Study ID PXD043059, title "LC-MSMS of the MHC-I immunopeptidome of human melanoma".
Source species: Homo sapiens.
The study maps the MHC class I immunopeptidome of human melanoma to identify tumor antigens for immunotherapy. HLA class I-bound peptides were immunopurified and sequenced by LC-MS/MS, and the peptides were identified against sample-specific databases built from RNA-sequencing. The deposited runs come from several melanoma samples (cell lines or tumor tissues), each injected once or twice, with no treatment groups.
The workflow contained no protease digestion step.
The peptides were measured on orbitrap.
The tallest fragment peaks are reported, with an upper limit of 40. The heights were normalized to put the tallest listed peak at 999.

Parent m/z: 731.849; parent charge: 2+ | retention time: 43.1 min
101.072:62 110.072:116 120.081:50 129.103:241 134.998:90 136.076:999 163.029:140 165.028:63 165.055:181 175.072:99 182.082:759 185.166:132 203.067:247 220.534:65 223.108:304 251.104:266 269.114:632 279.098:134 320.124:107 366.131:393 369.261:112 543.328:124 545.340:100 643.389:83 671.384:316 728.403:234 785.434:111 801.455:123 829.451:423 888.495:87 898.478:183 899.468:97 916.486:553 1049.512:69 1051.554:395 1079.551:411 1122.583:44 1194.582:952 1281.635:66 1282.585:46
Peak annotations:
mz,ion
101.072,immonium Q
136.076,immonium Y
175.072,int. SS
182.082,y1
185.166,a2
203.067,int. DS
251.104,y2-H2O
269.114,y2
279.098,int. YD
366.131,y3-H2O
369.261,b3
543.328,b5
643.389,a6
671.384,b6
728.403,b7
801.455,a8
829.451,b8
888.495,a9
898.478,b9-H2O
899.468,b9-NH3
916.486,b9
1051.554,a10
1079.551,b10
1194.582,b11
Proposed peptides:
1. VLRSSQGTSYDSY (secure, 99%)
Modifications: none; Theoretical neutral mass: 1461.6736 Da; Backbone bonds with an ion: 9 of 12; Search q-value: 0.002; Protein match: Gem-associated protein 4 (GEMIN4, P57678); Observed mass: 1461.683 Da; Order not fixed by the main ion series: V1-R3